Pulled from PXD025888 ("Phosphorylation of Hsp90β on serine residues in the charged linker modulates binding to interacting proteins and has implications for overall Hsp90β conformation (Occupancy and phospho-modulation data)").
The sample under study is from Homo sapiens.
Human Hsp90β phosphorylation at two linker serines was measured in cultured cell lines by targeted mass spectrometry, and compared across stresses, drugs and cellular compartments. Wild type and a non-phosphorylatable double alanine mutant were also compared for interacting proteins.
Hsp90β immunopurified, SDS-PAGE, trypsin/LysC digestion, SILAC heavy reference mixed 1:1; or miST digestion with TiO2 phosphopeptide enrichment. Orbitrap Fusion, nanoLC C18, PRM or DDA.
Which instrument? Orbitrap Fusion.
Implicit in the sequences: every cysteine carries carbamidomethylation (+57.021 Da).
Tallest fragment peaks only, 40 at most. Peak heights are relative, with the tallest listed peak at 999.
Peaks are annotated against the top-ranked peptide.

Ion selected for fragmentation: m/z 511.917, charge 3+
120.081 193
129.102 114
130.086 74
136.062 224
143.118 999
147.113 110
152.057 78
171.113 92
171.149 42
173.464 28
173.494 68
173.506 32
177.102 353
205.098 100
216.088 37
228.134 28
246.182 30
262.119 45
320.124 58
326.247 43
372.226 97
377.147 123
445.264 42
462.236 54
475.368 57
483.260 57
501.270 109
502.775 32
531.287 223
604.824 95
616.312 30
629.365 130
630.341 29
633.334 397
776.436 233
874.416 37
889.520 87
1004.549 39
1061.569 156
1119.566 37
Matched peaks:
* 143.118 = a2
* 633.334 = y12-H3PO4^2+
* 177.102 = int(GF-CO)
* 776.436 = y7-H3PO4
* 531.287 = y10-H3PO4^2+
* 120.081 = Imm-F
* 1061.569 = y10-H3PO4
* 629.365 = y6-H3PO4
* 377.147 = int(GFGD)
* 129.102 = y1-H2O
* 147.113 = y1
* 501.270 = y5-H3PO4
* 205.098 = int(GF)
* 372.226 = y4-H3PO4
* 604.824 = y11-H3PO4^2+
* 171.113 = b2
* 889.520 = y8-H3PO4
* 130.086 = y1-NH3
* 320.124 = int(FGD)
* 462.236 = int(FKEG)
* 262.119 = int(GFG)
* 445.264 = y8-H3PO4^2+
* 1004.549 = y9-H3PO4
* 502.775 = y9-H3PO4^2+
* 246.182 = y2
* 228.134 = b3
Candidate: GIGFGDIFKEGS[+79.9663]VK (very high, 99%)
PTMs: phosphorylation on S12 | Elemental formula: C67H105N16O23P | Theoretical neutral mass: 1532.7276 Da | Explained intensity: 83% | Backbone bonds with an ion: 4 of 13 | From protein: CD2-associated protein (CD2AP, Q9Y5K6) | Location: 213-226 | Taxon: Homo sapiens | Neutral mass: 1532.729 Da